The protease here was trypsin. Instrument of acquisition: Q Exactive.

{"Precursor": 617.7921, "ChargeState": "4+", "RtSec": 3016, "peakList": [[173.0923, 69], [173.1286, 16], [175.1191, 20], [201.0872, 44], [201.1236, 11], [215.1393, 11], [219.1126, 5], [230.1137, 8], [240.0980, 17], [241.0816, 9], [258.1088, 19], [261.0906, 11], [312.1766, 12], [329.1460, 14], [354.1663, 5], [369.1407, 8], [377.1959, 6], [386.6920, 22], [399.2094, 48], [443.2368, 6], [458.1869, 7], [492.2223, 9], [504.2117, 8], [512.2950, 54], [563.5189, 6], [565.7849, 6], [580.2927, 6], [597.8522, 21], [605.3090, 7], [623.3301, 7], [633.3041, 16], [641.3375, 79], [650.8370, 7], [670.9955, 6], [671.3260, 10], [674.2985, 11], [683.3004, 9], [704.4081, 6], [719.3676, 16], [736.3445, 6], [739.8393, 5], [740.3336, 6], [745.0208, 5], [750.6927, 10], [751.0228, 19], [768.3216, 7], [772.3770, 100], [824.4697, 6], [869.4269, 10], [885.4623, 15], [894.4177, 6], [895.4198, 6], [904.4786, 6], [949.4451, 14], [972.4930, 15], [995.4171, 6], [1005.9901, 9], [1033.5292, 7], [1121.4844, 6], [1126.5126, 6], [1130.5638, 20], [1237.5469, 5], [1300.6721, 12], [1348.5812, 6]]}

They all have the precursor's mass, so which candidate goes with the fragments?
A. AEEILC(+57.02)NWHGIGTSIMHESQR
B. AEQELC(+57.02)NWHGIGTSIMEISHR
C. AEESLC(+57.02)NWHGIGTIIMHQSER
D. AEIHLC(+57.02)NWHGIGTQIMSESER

Option B. b and y ions matched in the spectrum: 2 for A, 23 for B, 3 for C and 2 for D.

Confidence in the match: 0.99
Labelled peaks: y1 (175.12); y2 (312.18); y3 (399.21); y4 (512.30); y5 (641.34); y6 (772.38); y6 2+ (386.69); y7 (885.46); y7 2+ (443.24); y8 (972.49); y10 (1130.56); y10 2+ (565.78); y12 (1300.67); y12 2+ (650.84); y13 2+ (719.37); y15 2+ (869.43); y16 2+ (949.45); y16 3+ (633.30); y17 2+ (1005.99); y17 3+ (671.00); b2 (201.09); b3 (329.15); b4 (458.19); y5-H2O (623.33); a2 (173.09); SI-CO internal (173.13); SI internal (201.12); EQ-CO internal (230.11); EQ-H2O internal (240.10); EQ internal (258.11); ME internal (261.09); y17 3+ isotope (671.33)